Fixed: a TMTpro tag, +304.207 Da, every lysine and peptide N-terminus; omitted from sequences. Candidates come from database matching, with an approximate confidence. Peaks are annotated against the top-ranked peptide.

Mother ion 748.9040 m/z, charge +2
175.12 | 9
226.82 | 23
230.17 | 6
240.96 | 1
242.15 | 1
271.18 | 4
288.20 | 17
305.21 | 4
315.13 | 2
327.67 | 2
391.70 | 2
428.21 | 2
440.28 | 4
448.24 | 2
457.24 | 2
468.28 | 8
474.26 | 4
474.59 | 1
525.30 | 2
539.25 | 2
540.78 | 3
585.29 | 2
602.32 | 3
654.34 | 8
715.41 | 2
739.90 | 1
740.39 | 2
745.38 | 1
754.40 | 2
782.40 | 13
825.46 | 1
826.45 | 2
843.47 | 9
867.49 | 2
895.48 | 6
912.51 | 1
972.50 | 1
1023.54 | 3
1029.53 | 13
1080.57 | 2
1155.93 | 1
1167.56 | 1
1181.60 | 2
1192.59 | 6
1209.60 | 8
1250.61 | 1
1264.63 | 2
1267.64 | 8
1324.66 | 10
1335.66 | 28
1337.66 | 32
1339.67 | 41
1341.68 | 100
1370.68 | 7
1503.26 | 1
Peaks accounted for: y2 = 288.20; b4 = 782.40; y9 = 1029.53; y7 = 843.47; y1 = 175.12; b1 = 468.28; b8 = 1209.60; b3 = 654.34; b5 = 895.48; b8-NH3 = 1192.59; intact tag = 305.21; y4 = 474.26; y2-NH3 = 271.18; a1 = 440.28; b6 = 1023.54; y5 = 602.32; y6 = 715.41; precursor-NH3 2+ = 740.39; y4-NH3 = 457.24; internal-GEQ = 315.13; internal-GEQL = 428.21; b7 = 1080.57; b2 = 525.30; a4 = 754.40; a8 = 1181.60; y7-NH3 = 826.45; y5-NH3 = 585.29; a5 = 867.49; precursor-H2O 2+ = 739.90; y8 = 972.50; y7-H2O = 825.46
Best match: YGEQLQGELR
Chance of being right: 99%
Chemical formula: C59[13C]7H106N16[15N]2O21 | Calculated mass: 1495.7955 Da | Explained intensity: 35% | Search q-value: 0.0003

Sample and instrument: Proteolysis was carried out with trypsin. Measurements were performed with Orbitrap Fusion Lumos as the instrument.